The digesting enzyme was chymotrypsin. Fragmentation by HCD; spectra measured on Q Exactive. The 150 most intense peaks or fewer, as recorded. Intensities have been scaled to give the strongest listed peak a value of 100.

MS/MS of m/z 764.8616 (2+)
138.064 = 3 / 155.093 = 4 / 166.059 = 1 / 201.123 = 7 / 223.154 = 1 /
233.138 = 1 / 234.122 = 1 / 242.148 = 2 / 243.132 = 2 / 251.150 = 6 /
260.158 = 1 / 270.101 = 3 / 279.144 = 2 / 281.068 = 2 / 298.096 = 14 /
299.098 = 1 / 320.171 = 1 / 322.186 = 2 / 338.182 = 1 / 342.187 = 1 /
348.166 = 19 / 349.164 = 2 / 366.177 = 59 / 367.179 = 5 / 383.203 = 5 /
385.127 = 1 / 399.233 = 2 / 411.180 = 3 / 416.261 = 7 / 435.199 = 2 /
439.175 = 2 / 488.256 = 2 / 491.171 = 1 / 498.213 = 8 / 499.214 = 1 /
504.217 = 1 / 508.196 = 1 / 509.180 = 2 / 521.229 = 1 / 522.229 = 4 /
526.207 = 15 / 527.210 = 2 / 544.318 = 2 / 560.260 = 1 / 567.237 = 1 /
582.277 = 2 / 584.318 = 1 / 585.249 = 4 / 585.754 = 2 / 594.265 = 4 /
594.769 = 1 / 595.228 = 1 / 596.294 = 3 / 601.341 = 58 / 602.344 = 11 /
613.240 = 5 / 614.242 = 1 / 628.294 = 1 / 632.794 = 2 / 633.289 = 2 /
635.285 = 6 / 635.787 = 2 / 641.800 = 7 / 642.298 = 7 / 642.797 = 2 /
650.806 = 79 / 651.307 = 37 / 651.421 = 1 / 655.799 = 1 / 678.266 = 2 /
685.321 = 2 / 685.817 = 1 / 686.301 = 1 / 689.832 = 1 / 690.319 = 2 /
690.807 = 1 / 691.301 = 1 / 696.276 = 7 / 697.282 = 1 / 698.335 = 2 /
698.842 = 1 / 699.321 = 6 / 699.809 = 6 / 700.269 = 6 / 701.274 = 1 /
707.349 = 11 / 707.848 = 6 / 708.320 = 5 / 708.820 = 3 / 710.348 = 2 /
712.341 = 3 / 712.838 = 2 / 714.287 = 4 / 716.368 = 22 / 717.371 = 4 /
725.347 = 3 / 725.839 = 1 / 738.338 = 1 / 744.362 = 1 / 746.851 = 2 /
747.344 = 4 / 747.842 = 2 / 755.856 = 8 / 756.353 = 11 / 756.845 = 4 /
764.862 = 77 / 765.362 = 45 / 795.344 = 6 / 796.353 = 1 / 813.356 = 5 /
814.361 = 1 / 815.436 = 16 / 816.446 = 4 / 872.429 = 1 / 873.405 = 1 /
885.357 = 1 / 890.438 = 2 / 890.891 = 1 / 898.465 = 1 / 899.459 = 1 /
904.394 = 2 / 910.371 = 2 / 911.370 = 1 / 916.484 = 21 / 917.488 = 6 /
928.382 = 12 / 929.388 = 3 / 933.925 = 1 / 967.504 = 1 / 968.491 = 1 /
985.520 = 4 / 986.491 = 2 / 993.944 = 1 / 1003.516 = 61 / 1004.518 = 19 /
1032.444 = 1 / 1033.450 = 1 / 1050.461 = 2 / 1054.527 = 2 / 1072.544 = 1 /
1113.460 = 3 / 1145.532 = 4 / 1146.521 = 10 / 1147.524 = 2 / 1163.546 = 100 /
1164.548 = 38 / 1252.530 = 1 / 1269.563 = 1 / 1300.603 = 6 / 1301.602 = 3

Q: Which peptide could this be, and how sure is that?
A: DLHC[Carbamidomethyl]STVDGQRQL
Posterior probability: 0.99

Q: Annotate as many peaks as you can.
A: 1163.55 = y_10 | 650.81 = y_11++ | 764.86 = precursor++ | 1003.52 = y_9 | 366.18 = b_3 | 601.34 = y_5 | 765.36 = precursor++ isotope | 1164.55 = y_10 isotope | 651.31 = y_11++ isotope | 716.37 = y_6 | 916.48 = y_8 | 1004.52 = y_9 isotope | 348.17 = b_3-H2O | 815.44 = y_7 | 526.21 = b_4 | 298.10 = internal HC[Carbamidomethyl] | 928.38 = b_8 | 756.35 = precursor-NH3++ | 602.34 = y_5 isotope | 707.35 = y_12++ | 1146.52 = y_10-NH3 | 755.86 = precursor-H2O++ | 498.21 = a_4 | 416.26 = y_3 | 642.30 = y_11-NH3++ | 641.80 = y_11-H2O++ | 201.12 = a_2 | 696.28 = b_6-H2O | 699.32 = b_12++ | 707.85 = y_12++ isotope | 251.15 = internal LH | 1300.60 = y_11 | 917.49 = y_8 isotope | 795.34 = b_7-H2O | 635.29 = b_11++ | 367.18 = b_3 isotope | 613.24 = b_5 | 813.36 = b_7 | 1145.53 = y_10-H2O | 717.37 = y_6 isotope | 714.29 = b_6 | 816.45 = y_7 isotope | 929.39 = b_8 isotope | 270.10 = internal HC[Carbamidomethyl]-CO | 411.18 = internal LHC[Carbamidomethyl] | 1301.60 = y_11 isotope | 1113.46 = b_10 | 544.32 = y_4 | 399.23 = y_3-NH3 | 986.49 = y_9-NH3 | 1147.52 = y_10-NH3 isotope | 635.79 = b_11++ isotope | 582.28 = y_10++ | 242.15 = y_2-H2O | 527.21 = b_4 isotope | 642.80 = y_11-NH3++ isotope | 243.13 = y_2-NH3 | 910.37 = b_8-H2O | 260.16 = y_2 | 690.81 = b_12-NH3++ | 499.21 = a_4 isotope | 898.47 = y_8-H2O | 595.23 = b_5-H2O | 342.19 = internal GQR | 299.10 = internal HC[Carbamidomethyl] isotope | 697.28 = b_6-H2O isotope | 584.32 = y_5-NH3 | 385.13 = internal HC[Carbamidomethyl]S | 338.18 = a_3 | 796.35 = b_7-H2O isotope | 814.36 = b_7 isotope | 1269.56 = b_11 | 508.20 = b_4-H2O | 223.15 = internal LH-CO | 614.24 = b_5 isotope | 1252.53 = b_11-NH3 | 911.37 = b_8-H2O isotope

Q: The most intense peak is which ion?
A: Peak at m/z 1163.546, assigned y_10: the last 10 residues (CSTVDGQRQL), charge 1+.